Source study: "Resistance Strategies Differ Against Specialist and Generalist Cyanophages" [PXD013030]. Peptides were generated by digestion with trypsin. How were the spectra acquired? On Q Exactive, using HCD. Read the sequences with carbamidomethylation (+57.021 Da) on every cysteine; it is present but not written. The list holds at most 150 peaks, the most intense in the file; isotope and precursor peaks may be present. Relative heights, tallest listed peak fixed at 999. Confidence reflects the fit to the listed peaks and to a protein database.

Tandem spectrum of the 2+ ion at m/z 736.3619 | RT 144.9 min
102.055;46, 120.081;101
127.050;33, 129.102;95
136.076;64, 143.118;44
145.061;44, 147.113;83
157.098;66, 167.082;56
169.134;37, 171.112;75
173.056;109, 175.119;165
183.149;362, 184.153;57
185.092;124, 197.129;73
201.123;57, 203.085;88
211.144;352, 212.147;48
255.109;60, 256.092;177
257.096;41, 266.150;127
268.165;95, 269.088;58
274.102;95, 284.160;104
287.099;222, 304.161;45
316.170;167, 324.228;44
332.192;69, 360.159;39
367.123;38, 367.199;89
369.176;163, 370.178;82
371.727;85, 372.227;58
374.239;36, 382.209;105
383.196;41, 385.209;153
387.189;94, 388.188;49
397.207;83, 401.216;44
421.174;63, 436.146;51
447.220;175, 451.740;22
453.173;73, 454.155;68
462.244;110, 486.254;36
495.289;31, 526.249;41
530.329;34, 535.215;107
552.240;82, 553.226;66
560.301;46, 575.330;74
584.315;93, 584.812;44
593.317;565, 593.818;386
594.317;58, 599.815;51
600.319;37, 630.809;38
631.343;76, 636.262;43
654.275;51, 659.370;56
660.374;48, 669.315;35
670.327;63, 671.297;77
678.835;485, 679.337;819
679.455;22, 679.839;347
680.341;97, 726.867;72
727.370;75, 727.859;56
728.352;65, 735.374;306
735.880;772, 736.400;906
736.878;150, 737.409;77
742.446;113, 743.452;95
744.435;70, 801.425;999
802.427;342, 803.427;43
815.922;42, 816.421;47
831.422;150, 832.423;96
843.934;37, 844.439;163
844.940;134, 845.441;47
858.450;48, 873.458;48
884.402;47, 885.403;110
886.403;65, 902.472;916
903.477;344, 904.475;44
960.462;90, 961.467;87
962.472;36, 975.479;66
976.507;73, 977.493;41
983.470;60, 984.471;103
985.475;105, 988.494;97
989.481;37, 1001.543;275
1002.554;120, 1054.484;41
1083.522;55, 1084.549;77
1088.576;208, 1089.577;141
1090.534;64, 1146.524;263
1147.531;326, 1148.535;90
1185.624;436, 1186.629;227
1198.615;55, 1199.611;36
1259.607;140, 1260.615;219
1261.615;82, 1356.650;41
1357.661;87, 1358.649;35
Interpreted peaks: 102.055 -> imm(E); 145.061 -> a2; 173.056 -> b2; 175.119 -> y1; 266.150 -> internal-PSV-H2O; 269.088 -> b3-H2O; 284.160 -> internal-PSV; 287.099 -> b3; 367.123 -> b4-NH3; 385.209 -> internal-PSVT; 401.216 -> y6++; 451.740 -> y7++; 453.173 -> b5-H2O; 454.155 -> b5-NH3; 462.244 -> y3; 552.240 -> b6-H2O; 553.226 -> b6-NH3; 575.330 -> y4; 584.315 -> y10-H2O++; 584.812 -> y10-H2O++ isotope; 593.317 -> y10++; 593.818 -> y10++ isotope; 594.317 -> y10++ 2nd isotope; 654.275 -> b7-NH3; 671.297 -> b7; 801.425 -> y6; 802.427 -> y6 isotope; 803.427 -> y6 2nd isotope; 902.472 -> y7; 903.477 -> y7 isotope; 904.475 -> y7 2nd isotope; 1001.543 -> y8; 1002.554 -> y8 isotope; 1088.576 -> y9; 1089.577 -> y9 isotope; 1185.624 -> y10; 1186.629 -> y10 isotope
ID: DGNPSVTPEITWR, probability 0.99
Mods: none
Precursor error: -0.7 ppm
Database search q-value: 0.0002
Likely co-fragmented peptide: IPLGEEGDELIER, charge 2, m/z 735.38; its peaks: 211.144 -> b2; 304.161 -> y2; 324.228 -> b3; 530.329 -> y4; 659.370 -> y5; 831.422 -> y7; 960.462 -> y8; 1146.524 -> y10; 1259.607 -> y11